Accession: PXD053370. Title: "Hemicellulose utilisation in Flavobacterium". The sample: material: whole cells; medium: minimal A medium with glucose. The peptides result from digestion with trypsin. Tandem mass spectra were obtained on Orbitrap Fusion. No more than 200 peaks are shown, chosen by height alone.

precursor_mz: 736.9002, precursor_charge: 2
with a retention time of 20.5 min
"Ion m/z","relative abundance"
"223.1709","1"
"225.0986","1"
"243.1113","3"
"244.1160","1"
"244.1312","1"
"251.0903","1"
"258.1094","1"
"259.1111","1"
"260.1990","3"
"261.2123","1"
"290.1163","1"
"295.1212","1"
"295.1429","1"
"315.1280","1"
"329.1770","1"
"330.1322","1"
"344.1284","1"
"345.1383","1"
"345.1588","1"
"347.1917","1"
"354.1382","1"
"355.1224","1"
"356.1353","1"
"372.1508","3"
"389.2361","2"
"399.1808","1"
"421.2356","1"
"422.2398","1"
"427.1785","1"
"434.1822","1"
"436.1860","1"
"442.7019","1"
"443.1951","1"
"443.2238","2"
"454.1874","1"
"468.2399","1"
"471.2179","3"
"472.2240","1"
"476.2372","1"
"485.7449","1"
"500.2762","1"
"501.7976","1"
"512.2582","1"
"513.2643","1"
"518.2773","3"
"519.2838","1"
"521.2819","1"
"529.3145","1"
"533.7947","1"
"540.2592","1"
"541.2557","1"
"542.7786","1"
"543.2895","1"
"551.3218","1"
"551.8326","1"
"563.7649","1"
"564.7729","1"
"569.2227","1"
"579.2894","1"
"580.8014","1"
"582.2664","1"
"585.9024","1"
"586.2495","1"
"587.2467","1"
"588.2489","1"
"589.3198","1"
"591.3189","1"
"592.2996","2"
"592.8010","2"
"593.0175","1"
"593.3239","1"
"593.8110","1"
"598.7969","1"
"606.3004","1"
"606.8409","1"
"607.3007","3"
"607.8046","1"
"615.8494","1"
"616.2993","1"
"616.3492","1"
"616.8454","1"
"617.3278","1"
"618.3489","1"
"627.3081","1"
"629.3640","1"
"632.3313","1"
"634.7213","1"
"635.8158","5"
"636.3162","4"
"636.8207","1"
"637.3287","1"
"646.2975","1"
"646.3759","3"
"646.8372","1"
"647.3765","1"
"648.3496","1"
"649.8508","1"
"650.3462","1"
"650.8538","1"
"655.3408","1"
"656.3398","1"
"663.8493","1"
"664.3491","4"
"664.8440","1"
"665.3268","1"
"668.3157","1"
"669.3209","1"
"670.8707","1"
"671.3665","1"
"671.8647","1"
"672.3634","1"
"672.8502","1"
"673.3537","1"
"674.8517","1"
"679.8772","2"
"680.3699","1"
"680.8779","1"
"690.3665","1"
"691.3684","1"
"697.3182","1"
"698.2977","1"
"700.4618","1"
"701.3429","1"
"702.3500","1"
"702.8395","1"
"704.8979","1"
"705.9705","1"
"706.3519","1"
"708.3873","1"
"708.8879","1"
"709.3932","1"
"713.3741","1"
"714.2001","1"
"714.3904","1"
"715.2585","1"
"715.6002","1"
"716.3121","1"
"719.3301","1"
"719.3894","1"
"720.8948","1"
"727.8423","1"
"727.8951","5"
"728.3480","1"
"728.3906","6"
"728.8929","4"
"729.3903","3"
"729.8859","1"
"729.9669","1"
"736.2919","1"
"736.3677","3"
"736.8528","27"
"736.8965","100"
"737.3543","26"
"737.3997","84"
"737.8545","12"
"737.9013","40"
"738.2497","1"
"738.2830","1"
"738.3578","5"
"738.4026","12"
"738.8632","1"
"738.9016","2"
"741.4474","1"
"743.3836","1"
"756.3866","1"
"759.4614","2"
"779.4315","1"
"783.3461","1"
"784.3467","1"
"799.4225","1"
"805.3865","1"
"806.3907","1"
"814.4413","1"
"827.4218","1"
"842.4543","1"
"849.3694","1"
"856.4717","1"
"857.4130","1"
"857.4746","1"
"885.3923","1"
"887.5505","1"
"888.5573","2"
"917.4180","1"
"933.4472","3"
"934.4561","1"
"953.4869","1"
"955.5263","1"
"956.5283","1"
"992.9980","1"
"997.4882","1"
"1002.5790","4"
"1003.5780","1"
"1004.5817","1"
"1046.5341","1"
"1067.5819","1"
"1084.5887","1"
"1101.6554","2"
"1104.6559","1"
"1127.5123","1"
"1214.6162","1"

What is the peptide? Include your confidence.
GGQEVDKLKEELK, secure, 99%

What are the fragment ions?
260.1990 [y2], 389.2361 [y3], 518.2773 [y4], 646.3759 [y5], 759.4614 [y6], 887.5505 [y7], 1002.5790 [y8], 501.7976 [y8++], 1101.6554 [y9], 551.3218 [y9++], 615.8494 [y10++], 679.8772 [y11++], 708.3873 [y12++], 243.1113 [b3], 372.1508 [b4], 471.2179 [b5], 586.2495 [b6], 827.4218 [b8], 955.5263 [b9], 542.7786 [b10++], 607.3007 [b11++], 663.8493 [b12++], 500.2762 [y4-H2O], 741.4474 [y6-H2O], 606.8409 [y10-H2O++], 670.8707 [y11-H2O++], 671.3665 [y11-NH3++], 225.0986 [b3-H2O], 354.1382 [b4-H2O], 355.1224 [b4-NH3], 454.1874 [b5-NH3], 569.2227 [b6-NH3], 697.3182 [b7-NH3], 598.7969 [b11-NH3++], 655.3408 [b12-NH3++], 443.2238 [a5], 727.8951 [parent-H2O++], 728.3906 [parent-NH3++], 736.8965 [parent++], 258.1094 [QE internal], 315.1280 [GQE internal], 244.1160 [b3 isotope], 472.2240 [b5 isotope], 519.2838 [y4 isotope], 607.8046 [b11++ isotope], 616.3492 [y10++ isotope], 616.8454 [y10++ 2nd isotope], 647.3765 [y5 isotope], 671.8647 [y11-NH3++ isotope], 672.3634 [y11-NH3++ 2nd isotope], 728.8929 [parent-NH3++ isotope], 729.3903 [parent-NH3++ 2nd isotope], 729.8859 [parent-NH3++ 3rd isotope], 737.3997 [parent++ isotope], 737.9013 [parent++ 2nd isotope], 956.5283 [b9 isotope], 1003.5780 [y8 isotope], 1004.5817 [y8 2nd isotope]

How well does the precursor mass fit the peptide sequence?
Against the calculated m/z of 736.9014, the error is -1.6 ppm.

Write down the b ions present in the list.
b3, b4, b5, b6, b8, b9, b10, b11 and b12.